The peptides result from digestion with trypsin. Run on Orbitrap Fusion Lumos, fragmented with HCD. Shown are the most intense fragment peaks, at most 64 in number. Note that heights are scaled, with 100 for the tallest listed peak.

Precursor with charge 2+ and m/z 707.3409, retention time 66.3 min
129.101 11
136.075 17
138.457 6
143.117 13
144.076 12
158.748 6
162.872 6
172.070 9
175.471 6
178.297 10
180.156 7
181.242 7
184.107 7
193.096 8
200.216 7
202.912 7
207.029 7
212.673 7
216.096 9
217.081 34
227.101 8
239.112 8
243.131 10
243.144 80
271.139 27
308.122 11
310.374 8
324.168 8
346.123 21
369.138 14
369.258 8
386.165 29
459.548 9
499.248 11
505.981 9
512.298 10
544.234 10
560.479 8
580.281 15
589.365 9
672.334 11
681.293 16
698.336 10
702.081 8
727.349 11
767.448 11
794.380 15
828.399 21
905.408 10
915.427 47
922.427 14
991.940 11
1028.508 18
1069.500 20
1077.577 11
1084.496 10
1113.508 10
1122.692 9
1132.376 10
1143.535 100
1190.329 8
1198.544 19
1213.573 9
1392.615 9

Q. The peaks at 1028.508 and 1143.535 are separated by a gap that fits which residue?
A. The observed gap, 115.027, agrees with the residue mass of aspartate (D), 115.027.

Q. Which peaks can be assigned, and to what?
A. y9 1143.535, a2 243.144, y7 915.427, b3 386.165, b2 271.139, y6 828.399, y8 1028.508, imm(Y) 136.075, y4 580.281, b3-17 369.138, a1 144.076, y5 727.349, b4 499.248, prec-18^2 698.336, b1 172.070

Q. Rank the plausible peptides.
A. (cam)-NVDLSTFYQNR - highly likely, 85%

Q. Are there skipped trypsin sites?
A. Count: 0.

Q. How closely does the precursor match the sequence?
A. Error -0.8 ppm vs. calculated m/z 707.3415.

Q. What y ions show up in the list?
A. y4, y5, y6, y7, y8 and y9.

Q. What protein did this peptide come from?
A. Mitochondrial import receptor subunit TOM70 (TOMM70, O94826), residues 149 to 159.